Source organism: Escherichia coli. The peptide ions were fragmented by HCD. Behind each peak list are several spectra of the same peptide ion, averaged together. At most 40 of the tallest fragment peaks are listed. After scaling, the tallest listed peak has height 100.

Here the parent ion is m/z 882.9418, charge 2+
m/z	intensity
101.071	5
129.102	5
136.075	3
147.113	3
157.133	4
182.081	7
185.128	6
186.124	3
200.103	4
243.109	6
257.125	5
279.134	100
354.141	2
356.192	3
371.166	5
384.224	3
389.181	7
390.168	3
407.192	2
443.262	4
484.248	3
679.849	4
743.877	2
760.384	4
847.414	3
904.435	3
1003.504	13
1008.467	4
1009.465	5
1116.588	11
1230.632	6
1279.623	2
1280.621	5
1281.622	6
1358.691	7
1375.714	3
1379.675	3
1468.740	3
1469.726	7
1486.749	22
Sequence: GKGTVSTESGVLNQQPY
ID confidence: almost certain
Runners-up: -
Modifications: none; Molecular formula: C75H121N21O28; Monoisotopic mass: 1763.8690 Da; Bonds covered: 11 of 16; Species: Escherichia coli; Order taken from the database: G1-K2, G3-V5, S6-E8
Matched peaks: 101.071 [Imm-Q] | 136.075 [Imm-Y] | 182.081 [y1] | 186.124 [b2] | 243.109 [int NQ] | 257.125 [int QQ] | 279.134 [y2] | 356.192 [int LNQ] | 371.166 [int NQQ] | 384.224 [int GVLN] | 389.181 [y3-H2O] | 390.168 [y3-NH3] | 407.192 [y3] | 443.262 [b5] | 484.248 [int LNQQ] | 679.849 [b14++] | 743.877 [b15++] | 760.384 [b8] | 847.414 [b9] | 904.435 [b10] | 1003.504 [b11] | 1116.588 [b12] | 1230.632 [b13] | 1358.691 [b14] | 1468.740 [b15-H2O] | 1469.726 [b15-NH3] | 1486.749 [b15]